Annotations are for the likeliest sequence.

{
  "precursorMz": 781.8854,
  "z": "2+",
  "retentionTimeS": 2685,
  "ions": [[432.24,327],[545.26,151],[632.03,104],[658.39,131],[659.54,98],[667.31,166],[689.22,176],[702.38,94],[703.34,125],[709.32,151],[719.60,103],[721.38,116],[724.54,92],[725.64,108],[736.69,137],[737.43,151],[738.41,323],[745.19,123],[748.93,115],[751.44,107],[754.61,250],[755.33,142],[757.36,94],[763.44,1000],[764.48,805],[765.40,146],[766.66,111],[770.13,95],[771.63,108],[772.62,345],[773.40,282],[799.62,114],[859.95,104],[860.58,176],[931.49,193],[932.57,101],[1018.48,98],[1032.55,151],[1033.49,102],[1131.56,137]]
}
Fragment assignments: [(432.24, "y4"), (545.26, "y5"), (658.39, "y6"), (703.34, "b8"), (772.62, "p-H2O++"), (860.58, "y8"), (931.49, "y9"), (932.57, "y9 isotope"), (1018.48, "b11"), (1032.55, "y10"), (1033.49, "y10 isotope"), (1131.56, "b12")]
Proposed peptide: ADIGSSTASDIIN(deam)AAR - 90%
Mods: deamidation on N13 | Molecular formula: C63H107N19O27 | Calculated monoisotopic mass: 1561.7584 Da | Explained intensity: 27% | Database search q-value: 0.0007 | Source protein: DNA repair and recombination protein RadA (radA, Q48328) | Species: Haloferax volcanii | Measured neutral mass: 1561.756 Da

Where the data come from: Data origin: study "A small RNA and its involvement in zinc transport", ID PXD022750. In terms of species, the sample is from Haloferax volcanii. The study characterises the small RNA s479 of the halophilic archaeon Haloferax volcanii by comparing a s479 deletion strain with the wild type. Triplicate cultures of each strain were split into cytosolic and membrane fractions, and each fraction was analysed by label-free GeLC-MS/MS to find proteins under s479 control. Sample details: strain: H66; genotype: wild type; material: cells; extract: cytosolic fraction; medium: Hv-Ca medium with uracil; time: exponential phase (OD650 0.6-0.74). Enzyme used for proteolysis: trypsin. MS/MS on LTQ Orbitrap Velos, fragmentation by CID. Expect fragment mass errors of up to 0.5 m/z.